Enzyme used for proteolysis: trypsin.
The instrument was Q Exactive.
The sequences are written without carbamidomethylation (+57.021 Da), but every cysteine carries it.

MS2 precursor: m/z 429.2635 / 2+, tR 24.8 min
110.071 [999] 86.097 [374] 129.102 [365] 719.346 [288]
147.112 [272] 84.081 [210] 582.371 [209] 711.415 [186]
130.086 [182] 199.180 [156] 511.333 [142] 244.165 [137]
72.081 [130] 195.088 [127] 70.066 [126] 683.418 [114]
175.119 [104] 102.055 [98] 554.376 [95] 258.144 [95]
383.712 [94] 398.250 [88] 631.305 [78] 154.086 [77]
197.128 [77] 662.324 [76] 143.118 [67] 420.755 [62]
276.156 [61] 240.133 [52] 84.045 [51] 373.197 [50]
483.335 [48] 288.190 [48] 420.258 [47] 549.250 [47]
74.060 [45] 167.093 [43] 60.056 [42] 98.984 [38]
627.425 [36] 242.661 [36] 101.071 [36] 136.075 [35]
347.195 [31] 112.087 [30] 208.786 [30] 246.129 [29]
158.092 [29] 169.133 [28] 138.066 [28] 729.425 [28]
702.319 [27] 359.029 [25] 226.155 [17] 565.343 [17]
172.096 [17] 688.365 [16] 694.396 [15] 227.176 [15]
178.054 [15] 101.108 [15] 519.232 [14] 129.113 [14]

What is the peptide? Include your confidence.
RIQLAEK (prob. 95%)

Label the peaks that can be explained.
147.112: y_1 +K, 276.156: y_2 +E, 347.195: y_3 +A, 398.250: b_3 +RIQ, 511.333: b_4 +L, 582.371: b_5 +A, 711.415: b_6 +E, 129.102: y_1-H2O, 130.086: y_1-NH3, 258.144: y_2-H2O, 565.343: b_5-NH3, 129.113: a_1, 554.376: a_5, 683.418: a_6, 420.258: prec-H2O^2+, 420.755: prec-NH3^2+, 84.045: imm. E-H2O, 84.081: imm. K-NH3, 86.097: imm. L/I, 101.071: imm. Q, 101.108: imm. K, 102.055: imm. E, 112.087: imm. R-NH3

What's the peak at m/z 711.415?
Ion: b_6. m/z: 711.415. Corresponds to the first 6 residues (RIQLAE), charge 1+.

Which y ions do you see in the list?
y1, y2 and y3.

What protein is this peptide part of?
Uncharacterized protein (RAM_45080, A0A9R0P6Z0), residues 125 to 131.